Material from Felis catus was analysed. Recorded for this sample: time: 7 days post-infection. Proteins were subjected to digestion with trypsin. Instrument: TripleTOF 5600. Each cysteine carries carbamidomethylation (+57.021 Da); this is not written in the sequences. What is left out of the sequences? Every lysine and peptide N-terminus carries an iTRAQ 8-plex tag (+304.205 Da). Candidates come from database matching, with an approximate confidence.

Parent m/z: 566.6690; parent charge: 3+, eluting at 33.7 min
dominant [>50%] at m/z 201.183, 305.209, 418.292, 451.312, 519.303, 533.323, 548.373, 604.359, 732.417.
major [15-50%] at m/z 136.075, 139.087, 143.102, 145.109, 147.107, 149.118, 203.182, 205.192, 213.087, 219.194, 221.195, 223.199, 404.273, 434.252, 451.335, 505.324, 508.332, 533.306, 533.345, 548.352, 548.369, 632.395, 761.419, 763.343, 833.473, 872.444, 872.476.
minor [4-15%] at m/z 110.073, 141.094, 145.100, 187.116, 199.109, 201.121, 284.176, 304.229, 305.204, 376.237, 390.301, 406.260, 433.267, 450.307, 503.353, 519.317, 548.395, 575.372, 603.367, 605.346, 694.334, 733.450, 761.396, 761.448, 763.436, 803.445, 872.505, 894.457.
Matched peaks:
y1	451.312
y2	548.369
b1	418.292
b2	533.323
b3	604.359
b4	732.417
b5	803.445
b6-H2O	872.476
a1	390.301
a2	505.324
Peptide candidates:
1. LDAQASFLPK 99%
Modifications: only the fixed ones; Intensity explained: 29%; Bond coverage: 7 of 9; Protein match: Inter-alpha-trypsin inhibitor heavy chain H1 (ITIH1, A0ABI8AD18); Protein's organism: Felis catus; Observed mass: 1696.985 Da; Order taken from the database: S6-L8